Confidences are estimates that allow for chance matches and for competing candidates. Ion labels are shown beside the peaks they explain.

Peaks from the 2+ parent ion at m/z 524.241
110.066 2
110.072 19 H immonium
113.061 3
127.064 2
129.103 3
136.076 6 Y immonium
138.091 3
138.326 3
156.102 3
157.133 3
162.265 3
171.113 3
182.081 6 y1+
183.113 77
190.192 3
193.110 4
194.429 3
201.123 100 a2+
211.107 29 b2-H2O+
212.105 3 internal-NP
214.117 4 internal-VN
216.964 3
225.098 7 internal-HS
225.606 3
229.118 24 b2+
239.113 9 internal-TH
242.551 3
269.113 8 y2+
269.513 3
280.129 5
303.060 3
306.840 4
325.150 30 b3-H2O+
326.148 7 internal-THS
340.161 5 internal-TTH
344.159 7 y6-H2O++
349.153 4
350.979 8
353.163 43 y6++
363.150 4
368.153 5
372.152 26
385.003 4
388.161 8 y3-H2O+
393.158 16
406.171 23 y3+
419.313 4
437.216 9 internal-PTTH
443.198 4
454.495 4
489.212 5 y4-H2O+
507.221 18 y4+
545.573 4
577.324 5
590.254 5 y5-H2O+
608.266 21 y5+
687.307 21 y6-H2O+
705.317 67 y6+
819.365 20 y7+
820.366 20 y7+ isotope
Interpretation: EVNPTTHSY (confident)
Modifications: none | Calculated monoisotopic mass: 1046.4669 Da | Share of listed intensity explained: 70% | Bonds covered: 7 of 8 | Organism: Homo sapiens | Precursor neutral mass: 1046.467 Da

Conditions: Organism of origin: Homo sapiens. Fragmentation technique: HCD.